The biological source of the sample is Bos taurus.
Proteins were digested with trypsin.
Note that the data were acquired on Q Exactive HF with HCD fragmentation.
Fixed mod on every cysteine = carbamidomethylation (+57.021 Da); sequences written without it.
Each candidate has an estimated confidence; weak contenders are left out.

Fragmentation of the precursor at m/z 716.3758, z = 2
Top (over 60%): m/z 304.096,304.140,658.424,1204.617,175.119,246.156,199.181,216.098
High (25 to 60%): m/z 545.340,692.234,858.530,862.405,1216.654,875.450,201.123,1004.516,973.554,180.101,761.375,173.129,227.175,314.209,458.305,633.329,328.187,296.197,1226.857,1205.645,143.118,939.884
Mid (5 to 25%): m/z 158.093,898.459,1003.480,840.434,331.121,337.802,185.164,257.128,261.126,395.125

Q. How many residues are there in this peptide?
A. Peptide length = 13 residues.

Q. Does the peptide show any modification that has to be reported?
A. No, none.

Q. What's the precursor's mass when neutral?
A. In daltons, 1430.737, from (m/z − 1.00728) × 2.

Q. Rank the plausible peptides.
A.
1) TNDQDSLISGILR | 0.99

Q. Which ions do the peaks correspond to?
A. 658.424 = y6, 175.119 = y1, 216.098 = b2, 545.340 = y5, 858.530 = y8, 1216.654 = y11, 973.554 = y9, 314.209 = internal SLI, 458.305 = y4, 296.197 = internal SLI-H2O, 158.093 = y1-NH3, 331.121 = b3

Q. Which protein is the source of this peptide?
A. TBC1 domain family member 15 (TBC1D15, A0A3Q1MTW0), residues 27 to 39.